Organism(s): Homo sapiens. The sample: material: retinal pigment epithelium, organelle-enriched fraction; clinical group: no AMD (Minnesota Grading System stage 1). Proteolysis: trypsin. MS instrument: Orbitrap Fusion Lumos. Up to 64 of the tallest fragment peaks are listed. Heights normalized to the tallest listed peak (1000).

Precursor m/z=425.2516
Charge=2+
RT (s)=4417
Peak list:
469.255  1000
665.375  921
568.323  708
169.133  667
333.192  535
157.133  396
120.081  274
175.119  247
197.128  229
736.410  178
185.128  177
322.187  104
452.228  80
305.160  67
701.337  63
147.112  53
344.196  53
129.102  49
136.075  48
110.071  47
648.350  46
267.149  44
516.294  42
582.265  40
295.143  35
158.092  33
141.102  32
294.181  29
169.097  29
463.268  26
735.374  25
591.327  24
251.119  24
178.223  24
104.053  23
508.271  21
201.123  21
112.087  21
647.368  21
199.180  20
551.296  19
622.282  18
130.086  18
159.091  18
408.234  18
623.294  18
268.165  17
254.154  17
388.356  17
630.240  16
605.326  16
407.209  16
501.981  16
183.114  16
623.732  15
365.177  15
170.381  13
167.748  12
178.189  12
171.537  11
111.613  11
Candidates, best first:
1. IAPVFFR (prob. 99%)
Chemical formula: C43H64N10O8; Intensity explained: 87%; Bond coverage: 6 of 6; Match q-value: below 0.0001; From protein: 3-hydroxyisobutyryl-CoA hydrolase, mitochondrial (HIBCH, Q6NVY1); Species: Homo sapiens; Neutral mass: 848.489 Da; Order not fixed by the main ion series: none
Assignments: 469.255 [y3]; 665.375 [y5]; 568.323 [y4]; 169.133 [int PV-CO]; 333.192 [y5^2+]; 157.133 [a2]; 120.081 [F immonium]; 175.119 [y1]; 197.128 [int PV]; 736.410 [y6]; 185.128 [b2]; 322.187 [y2]; 452.228 [y3-NH3]; 305.160 [y2-NH3]; 344.196 [int PVF]; 648.350 [y5-NH3]; 267.149 [int FF-CO]; 295.143 [int FF]; 158.092 [y1-NH3]; 141.102 [int AP-CO]; 169.097 [int AP]; 112.087 [R-NH3 immonium]; 551.296 [y4-NH3]; 268.165 [int APV]